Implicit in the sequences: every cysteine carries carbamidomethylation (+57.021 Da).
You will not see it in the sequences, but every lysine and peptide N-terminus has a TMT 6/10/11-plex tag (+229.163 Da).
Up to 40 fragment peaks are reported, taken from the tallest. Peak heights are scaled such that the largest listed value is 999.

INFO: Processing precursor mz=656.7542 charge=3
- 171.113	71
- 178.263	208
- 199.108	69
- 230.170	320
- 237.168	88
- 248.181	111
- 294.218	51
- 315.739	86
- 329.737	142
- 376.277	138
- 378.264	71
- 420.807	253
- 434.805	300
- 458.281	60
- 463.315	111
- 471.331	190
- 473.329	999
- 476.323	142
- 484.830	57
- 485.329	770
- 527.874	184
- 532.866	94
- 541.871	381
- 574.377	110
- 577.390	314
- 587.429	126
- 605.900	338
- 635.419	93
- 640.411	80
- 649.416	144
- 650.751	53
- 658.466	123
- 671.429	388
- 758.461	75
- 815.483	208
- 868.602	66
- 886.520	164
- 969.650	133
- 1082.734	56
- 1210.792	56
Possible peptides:
- KAPLTLAGSPTPK, 99%
Mods: only the fixed ones
Precursor error: +1.0 ppm
Share of listed intensity explained: 82%
Cleavages seen: 12 of 12
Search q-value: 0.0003
Neutral mass: 1967.241 Da
Matched peaks: 171.113 is PT-28 internal | 199.108 is PT internal | 230.170 is cleaved tag | 237.168 is y(2)^2 | 294.218 is b(1)^2 | 329.737 is b(2)^2 | 376.277 is y(1) | 378.264 is b(3)^2 | 434.805 is b(4)^2 | 473.329 is y(2) | 476.323 is b(5)-18^2 | 485.329 is b(5)^2 | 532.866 is b(6)-18^2 | 541.871 is b(6)^2 | 574.377 is y(3) | 577.390 is b(7)^2 | 587.429 is b(1) | 605.900 is b(8)^2 | 640.411 is b(9)-18^2 | 649.416 is b(9)^2 | 650.751 is prec-18^3 | 658.466 is b(2) | 671.429 is y(4) | 758.461 is y(5) | 815.483 is y(6) | 868.602 is b(4) | 886.520 is y(7) | 969.650 is b(5) | 1082.734 is b(6) | 1210.792 is b(8)

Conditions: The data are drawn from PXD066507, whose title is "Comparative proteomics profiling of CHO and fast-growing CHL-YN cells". Sample origin: Cricetulus griseus. RIPA lysis, DTT/iodoacetamide, SP3 cleanup, on-bead trypsin digestion, TMT10plex labelling, pooling, basic reversed-phase fractionation into 24 fractions; nanoLC C18 90 min gradient, Orbitrap Fusion Lumos, data-dependent top-15 HCD MS2. Experimental condition: tmt channels: CHO-K1-IgG cells, CHL-YN-IgG cells, lung tissue (triplicates); fraction: 23. The peptides result from digestion with trypsin. Run on Orbitrap Fusion Lumos, fragmented with HCD.